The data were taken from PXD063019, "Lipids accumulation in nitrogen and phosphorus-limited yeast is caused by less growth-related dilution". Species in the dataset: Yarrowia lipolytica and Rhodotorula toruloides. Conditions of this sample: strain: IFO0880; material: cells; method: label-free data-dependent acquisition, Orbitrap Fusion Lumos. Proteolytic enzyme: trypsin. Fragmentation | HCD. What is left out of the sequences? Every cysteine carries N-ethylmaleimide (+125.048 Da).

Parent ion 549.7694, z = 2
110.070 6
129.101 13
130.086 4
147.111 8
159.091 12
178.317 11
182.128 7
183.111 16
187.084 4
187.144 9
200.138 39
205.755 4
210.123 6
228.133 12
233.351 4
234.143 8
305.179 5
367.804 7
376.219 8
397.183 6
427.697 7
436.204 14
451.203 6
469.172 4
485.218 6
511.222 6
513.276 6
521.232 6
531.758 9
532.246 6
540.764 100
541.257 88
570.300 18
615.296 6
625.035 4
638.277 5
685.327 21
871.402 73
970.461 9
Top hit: QVWDGHAASK (confidence 0.99)
Modifications: none
Theoretical neutral mass: 1097.5254 Da
Precursor mass error: -1.1 ppm
Bond coverage: 9 of 9
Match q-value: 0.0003
Peak identities: 147.111 y1; 234.143 y2; 305.179 y3; 376.219 y4; 513.276 y5; 570.300 y6; 685.327 y7; 871.402 y8; 436.204 y8^2+; 970.461 y9; 228.133 b2; 129.101 y1-H2O; 130.086 y1-NH3; 427.697 y8-NH3^2+; 210.123 b2-H2O; 397.183 b3-NH3; 511.222 b4-H2O; 200.138 a2; 540.764 precursor-H2O^2+; 541.257 precursor-NH3^2+; 110.070 immonium H; 159.091 immonium W